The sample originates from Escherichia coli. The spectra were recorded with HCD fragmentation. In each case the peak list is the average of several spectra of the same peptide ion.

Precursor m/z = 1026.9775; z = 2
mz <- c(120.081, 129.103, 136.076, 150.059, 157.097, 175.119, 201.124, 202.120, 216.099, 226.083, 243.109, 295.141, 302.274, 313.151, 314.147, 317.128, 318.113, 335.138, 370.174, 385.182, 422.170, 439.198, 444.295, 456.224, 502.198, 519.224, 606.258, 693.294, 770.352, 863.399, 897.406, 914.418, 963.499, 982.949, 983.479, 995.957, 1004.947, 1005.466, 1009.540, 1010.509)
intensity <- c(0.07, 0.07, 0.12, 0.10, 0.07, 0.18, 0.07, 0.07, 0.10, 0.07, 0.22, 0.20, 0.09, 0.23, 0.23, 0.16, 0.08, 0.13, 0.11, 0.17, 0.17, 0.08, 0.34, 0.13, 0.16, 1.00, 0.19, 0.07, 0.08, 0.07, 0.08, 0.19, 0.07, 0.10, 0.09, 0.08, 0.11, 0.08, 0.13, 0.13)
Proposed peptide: NQAAAMGGNVIYGISSPSQGM, 99%
Modifications: none; Elemental formula: C85H137N25O30S2; Calculated mass: 2051.9405 Da; Share of listed intensity explained: 70%; Protein match: Uncharacterized protein YjeI (yjeI, P0AF70); Residues: 77-97; Species: Escherichia coli; Residues whose order the peaks leave open: N1-Q2, M6-V10, I11-Y12, G13-I14, Q19-G20
Explained peaks: 136.076: immonium Y | 150.059: y1 | 201.124: int. IS | 216.099: int. SQ | 226.083: b2-NH3 | 243.109: b2 | 295.141: int. PSQ-H2O | 313.151: int. PSQ | 314.147: b3 | 317.128: y3-H2O | 318.113: y3-NH3 | 335.138: y3 | 370.174: int. PSQG | 385.182: b4 | 422.170: y4 | 439.198: b5-NH3 | 456.224: b5 | 502.198: y5-NH3 | 519.224: y5 | 606.258: y6 | 693.294: y7 | 863.399: y9 | 897.406: b10-NH3 | 914.418: b10